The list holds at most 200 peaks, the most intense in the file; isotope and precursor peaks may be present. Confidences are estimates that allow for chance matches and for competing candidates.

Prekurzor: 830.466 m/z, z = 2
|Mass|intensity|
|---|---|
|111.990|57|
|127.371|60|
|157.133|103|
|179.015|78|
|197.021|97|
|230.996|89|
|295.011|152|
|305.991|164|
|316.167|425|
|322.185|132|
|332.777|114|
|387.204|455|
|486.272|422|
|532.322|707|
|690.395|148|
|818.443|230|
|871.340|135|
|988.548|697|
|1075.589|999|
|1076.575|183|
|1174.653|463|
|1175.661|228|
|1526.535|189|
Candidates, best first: {"ALMAVVSGLQSAPIFR": "99%"}
Molecular formula: C75H126N20O20S
Monoisotopic mass: 1658.9178 Da
Explained intensity: 79%
Organism: Homo sapiens
Precursor neutral mass: 1658.917 Da
Peak labels:
| m/z | ion |
|---|---|
| 322.185 | y2 |
| 532.322 | y4 |
| 690.395 | y6 |
| 818.443 | y7 |
| 988.548 | y9 |
| 1075.589 | y10 |
| 1174.653 | y11 |
| 316.167 | b3 |
| 387.204 | b4 |
| 486.272 | b5 |
| 157.133 | a2 |
| 1175.661 | y11 iso1 |

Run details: Biological source: Homo sapiens. Peptides were fragmented with HCD.